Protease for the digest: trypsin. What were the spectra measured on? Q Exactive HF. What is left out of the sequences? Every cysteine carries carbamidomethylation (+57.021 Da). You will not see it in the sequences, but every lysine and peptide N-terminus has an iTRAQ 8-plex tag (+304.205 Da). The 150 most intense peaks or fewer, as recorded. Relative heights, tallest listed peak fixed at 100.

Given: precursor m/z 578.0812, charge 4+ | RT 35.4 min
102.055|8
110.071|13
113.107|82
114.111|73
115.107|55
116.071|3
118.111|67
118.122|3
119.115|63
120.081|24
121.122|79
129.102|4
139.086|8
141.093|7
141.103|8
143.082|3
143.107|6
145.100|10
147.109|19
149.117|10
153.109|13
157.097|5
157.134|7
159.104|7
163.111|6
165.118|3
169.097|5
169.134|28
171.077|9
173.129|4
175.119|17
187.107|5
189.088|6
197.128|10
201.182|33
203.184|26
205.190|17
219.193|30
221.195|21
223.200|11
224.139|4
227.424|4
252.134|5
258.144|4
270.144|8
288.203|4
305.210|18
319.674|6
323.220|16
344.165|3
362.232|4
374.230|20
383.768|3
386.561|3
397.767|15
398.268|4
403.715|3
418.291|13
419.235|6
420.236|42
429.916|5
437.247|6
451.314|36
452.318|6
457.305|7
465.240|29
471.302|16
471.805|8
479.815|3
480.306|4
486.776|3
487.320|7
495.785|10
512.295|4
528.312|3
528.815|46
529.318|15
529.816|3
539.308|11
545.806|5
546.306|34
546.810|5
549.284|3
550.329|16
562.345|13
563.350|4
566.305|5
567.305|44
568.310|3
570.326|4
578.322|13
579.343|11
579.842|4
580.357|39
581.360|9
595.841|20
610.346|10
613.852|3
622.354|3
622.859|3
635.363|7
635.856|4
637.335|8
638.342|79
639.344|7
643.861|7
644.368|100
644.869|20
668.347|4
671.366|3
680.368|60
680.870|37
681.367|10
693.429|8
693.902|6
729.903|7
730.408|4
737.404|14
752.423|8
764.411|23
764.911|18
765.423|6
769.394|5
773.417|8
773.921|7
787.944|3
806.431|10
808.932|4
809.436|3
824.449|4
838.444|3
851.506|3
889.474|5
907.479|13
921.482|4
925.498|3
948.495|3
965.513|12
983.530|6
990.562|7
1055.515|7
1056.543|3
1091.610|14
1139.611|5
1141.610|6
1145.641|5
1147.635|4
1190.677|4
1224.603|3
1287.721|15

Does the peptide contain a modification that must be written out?
Yes, this peptide carries deamidation on N4.

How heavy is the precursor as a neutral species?
2308.296 Da [(m/z − 1.00728) × 4].

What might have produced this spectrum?
GKFN[Deamidated]TSDVSAIEK
Confidence: very strong, 99%

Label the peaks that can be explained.
102.055 is Imm-E, 113.107 is tag reporter, 114.111 is tag reporter, 115.107 is tag reporter, 118.111 is tag reporter, 118.122 is tag reporter, 119.115 is tag reporter, 121.122 is tag reporter, 258.144 is int. VSA, 305.210 is cleaved tag, 362.232 is b1, 374.230 is y4-NH3^2, 397.767 is b2^2, 398.268 is b2^2+i, 451.314 is y1, 452.318 is y1+i, 471.302 is b3^2, 471.805 is b3^2+i, 528.815 is b4^2, 529.318 is b4^2+i, 529.816 is b4^2+2i, 562.345 is y2-H2O, 563.350 is y2-H2O+i, 580.357 is y2, 581.360 is y2+i, 613.852 is b6-H2O^2, 622.859 is b6^2, 671.366 is b7-H2O^2, 680.368 is b7^2, 680.870 is b7^2+i, 681.367 is b7^2+2i, 729.903 is b8^2, 730.408 is b8^2+i, 764.411 is b9-H2O^2, 764.911 is b9-H2O^2+i, 773.417 is b9^2, 773.921 is b9^2+i, 808.932 is b10^2, 809.436 is b10^2+i, 851.506 is y5, 921.482 is b12-NH3^2

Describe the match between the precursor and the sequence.
m/z (calc) = 578.0833; error = -3.7 ppm.

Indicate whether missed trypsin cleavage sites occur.
The sequence shows 1: after K2.

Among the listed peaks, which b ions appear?
b1, b2, b3, b4, b6, b7, b8, b9 and b10.